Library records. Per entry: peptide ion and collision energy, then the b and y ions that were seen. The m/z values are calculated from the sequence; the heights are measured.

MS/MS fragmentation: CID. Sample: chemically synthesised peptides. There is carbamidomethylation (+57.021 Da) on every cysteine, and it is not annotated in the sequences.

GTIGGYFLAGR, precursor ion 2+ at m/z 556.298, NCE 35
159.076 3 b2
175.119 30 y1
232.140 187 y2
272.160 27 b3
282.169 2 y5^2
303.178 261 y3
329.182 103 b4
386.203 57 b5
392.211 8 y7^2
416.262 272 y4
420.722 4 y8^2
477.264 999 y9^2
527.788 25 y10^2
549.267 33 b6
563.330 456 y5
696.335 81 b7
726.393 243 y6
783.415 519 y7
809.419 102 b8
840.436 993 y8
880.456 133 b9
937.478 23 b10
953.520 108 y9

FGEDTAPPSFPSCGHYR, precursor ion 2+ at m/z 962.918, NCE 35
334.140 14 b3
338.182 14 y2
449.167 78 b4
475.241 18 y3
512.227 11 y8^2
532.263 28 y4
550.214 10 b5
555.743 2 y9^2
604.269 70 y10^2
621.251 131 b6
652.796 403 y11^2
688.314 29 y12^2
692.293 19 y5
718.304 15 b7
738.838 44 y13^2
779.325 16 y6
794.330 1 b15^2
796.352 35 y14^2
815.357 4 b8
860.873 12 y15^2
876.378 403 y7
889.384 14 y16^2
902.389 29 b9
1023.447 89 y8
1049.457 109 b10
1110.479 37 y9
1146.510 4 b11
1207.531 116 y10
1233.542 4 b12
1304.584 999 y11
1375.621 60 y12
1393.573 5 b13
1450.594 4 b14
1476.669 12 y13
1587.653 13 b15
1591.696 1 y14
1750.717 15 b16
1777.760 1 y16

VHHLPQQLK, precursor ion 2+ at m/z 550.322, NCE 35
237.135 472 b2
244.142 1 b4^2
260.197 11 y2
307.187 1 y5^2
374.194 186 b3
388.255 16 y3
420.727 26 b7^2
432.259 323 y7^2
477.269 72 b8^2
487.278 196 b4
500.788 241 y8^2
516.314 12 y4
584.330 5 b5
613.367 465 y5
712.389 13 b6
726.451 284 y6
840.448 24 b7
863.510 999 y7
953.532 57 b8
1000.569 3 y8

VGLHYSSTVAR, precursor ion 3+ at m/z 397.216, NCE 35
157.097 69 b2
173.116 106 y3^2
175.119 79 y1
204.124 14 b4^2
223.640 124 y4^2
246.156 381 y2
267.156 44 y5^2
270.181 21 b3
285.655 49 b5^2
329.171 72 b6^2
345.224 544 y3
372.687 77 b7^2
392.203 6 y7^2
407.240 55 b4
423.211 73 b8^2
446.272 283 y4
460.733 107 y8^2
472.745 60 b9^2
508.264 56 b10^2
517.275 539 y9^2
533.304 213 y5
545.786 999 y10^2
570.303 22 b5
620.336 62 y6
657.336 54 b6
744.367 56 b7
783.400 39 y7
845.415 55 b8
920.458 1 y8
944.484 2 b9

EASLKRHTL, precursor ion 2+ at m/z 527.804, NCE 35
201.087 34 b2
233.150 86 y2
265.153 2 b5^2
288.119 58 b3
327.706 29 y5^2
343.203 10 b6^2
370.208 166 y3
384.248 100 y6^2
401.203 27 b4
411.733 222 b7^2
427.764 463 y7^2
462.257 999 b8^2
463.283 936 y8^2
654.405 274 y5
685.399 129 b6
767.489 83 y6
822.458 98 b7
854.521 100 y7
923.506 10 b8
925.558 8 y8

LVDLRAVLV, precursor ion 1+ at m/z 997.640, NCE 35
328.187 5 b3
330.239 1 y3
401.276 1 y4
441.271 5 b4
557.377 13 y5
597.372 33 b5
668.409 13 b6
670.461 999 y6
767.477 29 b7
785.488 22 y7
880.561 73 b8
884.556 3 y8

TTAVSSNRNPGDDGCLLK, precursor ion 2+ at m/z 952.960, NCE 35
274.140 2 b3
373.208 55 b4
373.281 55 y3
460.240 11 b5
466.233 18 b9^2
487.734 4 y9^2
514.760 16 b10^2
533.312 26 y4
543.270 13 b11^2
547.272 18 b6
590.333 616 y5
600.784 15 b12^2
622.806 15 y11^2
658.297 30 b13^2
661.315 15 b7
679.828 22 y12^2
686.808 30 b14^2
705.360 714 y6
723.344 32 y13^2
766.823 99 b15^2
766.860 99 y14^2
816.394 47 y15^2
817.416 162 b8
820.387 90 y7
823.365 92 b16^2
851.912 158 y16^2
877.408 57 y8
879.907 112 b17^2
902.436 26 y17^2
931.459 910 b9
974.461 302 y9
1028.512 24 b10
1085.533 65 b11
1088.504 82 y10
1200.560 999 b12
1244.605 40 y11
1315.587 915 b13
1358.648 35 y12
1372.609 60 b14
1445.680 29 y13
1532.639 127 b15
1532.712 127 y14
1631.781 13 y15
1645.724 154 b16
1702.818 14 y16
1758.807 115 b17

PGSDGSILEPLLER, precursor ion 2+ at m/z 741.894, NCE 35
242.114 43 b3
304.162 34 y2
357.140 387 b4
414.162 76 b5
417.246 51 y3
435.258 26 y7^2
501.194 51 b6
530.330 27 y4
535.316 2 y9^2
563.827 10 y10^2
614.278 102 b7
621.340 9 y11^2
627.382 999 y5
693.367 18 y13^2
727.362 131 b8
756.425 480 y6
856.405 290 b9
869.509 917 y7
953.457 8 b10
982.593 330 y8
1066.542 25 b11
1069.625 118 y9
1126.647 527 y10
1179.626 32 b12
1241.674 58 y11
1308.668 45 b13
1328.706 35 y12
1385.727 45 y13

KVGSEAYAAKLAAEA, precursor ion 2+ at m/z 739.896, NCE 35
219.098 10 y2
228.171 17 b2
285.192 20 b3
290.135 32 y3
337.198 17 y7^2
361.172 44 y4
368.187 9 b7^2
372.224 28 b4
439.224 17 b9^2
454.248 19 y9^2
474.256 67 y5
501.267 127 b5
503.272 68 b10^2
554.288 73 y11^2
559.814 182 b11^2
572.304 317 b6
595.332 412 b12^2
597.804 31 y12^2
602.351 216 y6
626.314 43 y13^2
630.851 450 b13^2
673.388 271 y7
695.372 999 b14^2
735.367 2 b7
744.425 42 y8
806.404 471 b8
877.441 753 b9
907.488 255 y9
978.525 189 y10
1005.536 386 b10
1107.568 59 y11
1118.620 233 b11
1189.658 200 b12
1194.600 34 y12
1251.622 267 y13
1260.695 86 b13
1350.690 142 y14

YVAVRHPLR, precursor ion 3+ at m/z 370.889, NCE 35
175.119 14 y1
193.132 39 y3^2
261.661 3 y4^2
263.139 74 b2
288.203 10 y2
295.176 2 b5^2
334.176 7 b3
339.712 10 y5^2
363.706 21 b6^2
385.256 33 y3
389.246 44 y6^2
424.764 999 y7^2
433.245 1 b4
468.774 1 b8^2
474.299 192 y8^2
522.315 6 y4
589.346 3 b5
678.416 1 y5
726.405 12 b6
777.484 1 y6
823.457 1 b7

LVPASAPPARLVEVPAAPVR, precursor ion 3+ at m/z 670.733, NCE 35
213.160 77 b2
221.642 10 y4^2
257.161 8 y5^2
274.187 5 y2
305.687 141 y6^2
310.213 25 b3
355.221 30 y7^2
371.240 43 y3
381.250 28 b4
419.743 23 y8^2
442.277 52 y4
468.282 211 b5
469.277 54 y9^2
480.785 29 b10^2
513.314 71 y5
537.327 66 b11^2
539.319 249 b6
586.861 103 b12^2
610.367 770 y6
636.372 49 b7
639.388 147 y12^2
651.382 267 b13^2
700.917 750 b14^2
709.436 124 y7
733.424 12 b8
736.441 851 y14^2
749.443 38 b15^2
771.959 209 y15^2
784.962 74 b16^2
804.461 23 b9
815.475 188 y16^2
820.480 71 b17^2
838.478 148 y8
850.994 75 y17^2
899.520 999 y18^2
918.541 42 b19^2
937.547 17 y9
960.562 14 b10
1050.631 4 y10
1073.647 9 b11
1172.715 12 b12
1301.758 4 b13
1400.826 30 b14
1471.874 1 y14